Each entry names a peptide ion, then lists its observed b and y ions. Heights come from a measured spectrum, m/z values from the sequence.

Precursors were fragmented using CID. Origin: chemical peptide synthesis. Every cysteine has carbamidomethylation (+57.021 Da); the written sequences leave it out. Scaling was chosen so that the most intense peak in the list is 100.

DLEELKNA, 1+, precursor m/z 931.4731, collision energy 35
332.193 10 y3
358.161 8 b3
445.277 11 y4
487.203 36 b4
574.320 8 y5
600.288 62 b5
703.362 6 y6
728.383 10 b6
816.446 28 y7
842.425 100 b7

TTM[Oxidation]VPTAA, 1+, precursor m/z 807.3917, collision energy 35
350.138 7 b3
359.193 80 y4
449.206 29 b4
458.261 11 y5
546.259 5 b5
605.296 14 y6
647.307 10 b6
718.344 100 b7

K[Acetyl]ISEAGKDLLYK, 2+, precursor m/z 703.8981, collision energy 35
284.197 15 b2
310.176 18 y2
371.229 10 b3
423.260 7 y3
454.266 2 y8++
492.772 1 b9++
500.271 5 b4
518.787 1 y9++
536.344 28 y4
549.314 1 b10++
562.303 22 y10++
571.309 7 b5
618.845 6 y11++
628.330 2 b6
630.845 2 b11++
651.371 10 y5
756.425 4 b7
779.466 4 y6
836.488 34 y7
871.452 30 b8
907.525 33 y8
984.536 11 b9
1036.567 13 y9
1097.620 32 b10
1123.599 100 y10
1236.683 3 y11
1260.683 20 b11

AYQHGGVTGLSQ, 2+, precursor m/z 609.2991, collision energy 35
234.108 38 y2
235.108 3 b2
347.193 4 y3
357.172 2 b7++
363.166 4 b3
404.214 12 y4
428.220 3 y9++
436.206 10 b9++
492.249 13 y10++
500.225 9 b4
505.262 36 y5
536.265 12 b11++
557.247 7 b5
573.781 9 y11++
661.352 1 y7
713.337 40 b7
718.373 5 y8
814.384 26 b8
855.432 4 y9
871.406 8 b9
983.490 4 y10
984.490 100 b10
1071.522 50 b11

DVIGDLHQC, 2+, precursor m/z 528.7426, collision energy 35
179.048 1 y1
215.103 27 b2
307.107 1 y2
328.187 14 b3
385.208 3 b4
421.695 100 y7++
444.166 8 y3
471.229 2 y8++
500.235 8 b5
557.250 8 y4
613.319 4 b6
672.277 8 y5
729.298 65 y6
750.378 2 b7
842.383 46 y7
878.437 2 b8

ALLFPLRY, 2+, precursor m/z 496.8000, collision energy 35
182.081 4 y1
185.128 22 b2
274.663 4 y4++
298.213 33 b3
338.182 2 y2
348.197 2 y5++
404.739 26 y6++
406.263 10 b7++
445.281 39 b4
451.266 2 y3
461.281 2 y7++
548.319 100 y4
655.418 1 b6
695.388 61 y5
808.472 38 y6
811.519 6 b7

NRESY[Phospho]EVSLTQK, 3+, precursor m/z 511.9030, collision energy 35
244.117 2 b4++
245.155 3 y4++
271.151 2 b2
275.171 3 y2
288.671 7 y5++
338.205 9 y6++
365.631 3 b5++
376.219 24 y3
400.194 4 b3
402.727 2 y7++
430.153 24 b6++
479.687 100 b7++
487.226 6 b4
489.303 32 y4
523.203 26 b8++
524.242 4 y8++
567.758 1 y9++
576.335 73 y5
579.745 15 b9++
630.269 8 b10++
632.279 3 y10++
675.404 11 y6
694.298 11 b11++
710.329 3 y11++
730.256 6 b5
804.446 6 y7
859.298 37 b6
958.367 5 b7
1045.399 1 b8

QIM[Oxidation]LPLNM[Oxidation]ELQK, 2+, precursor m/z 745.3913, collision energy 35
242.150 3 b2
275.171 2 y2
388.255 3 y3
389.185 10 b3
389.692 3 y6++
494.760 11 y8++
502.269 9 b4
517.298 5 y4
599.322 3 b5
624.820 15 y10++
664.333 7 y5
681.362 8 y11++
712.406 4 b6
778.376 11 y6
826.449 2 b7
891.460 3 y7
973.485 2 b8
988.513 100 y8
1101.597 12 y9
1102.527 10 b9
1215.611 4 b10
1248.633 9 y10
1343.670 3 b11

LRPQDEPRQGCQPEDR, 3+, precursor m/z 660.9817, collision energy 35
270.192 3 b2
290.146 7 y2
496.767 2 b8++
516.241 3 y4
560.797 4 b9++
589.307 2 b10++
610.331 29 b5
621.786 100 y10++
644.300 3 y5
686.307 23 y11++
733.352 5 b12++
739.373 38 b6
743.821 2 y12++
846.400 30 b14++
856.376 25 y14++
861.352 2 y7
903.913 27 b15++
989.411 1 y8

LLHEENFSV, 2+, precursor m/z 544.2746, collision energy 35
205.118 27 y2
352.187 5 y3
364.234 7 b3
442.219 11 b7++
466.230 2 y4
485.735 100 b8++
493.277 4 b4
622.320 8 b5
724.315 2 y6
736.362 15 b6
861.374 2 y7
883.431 70 b7
970.463 33 b8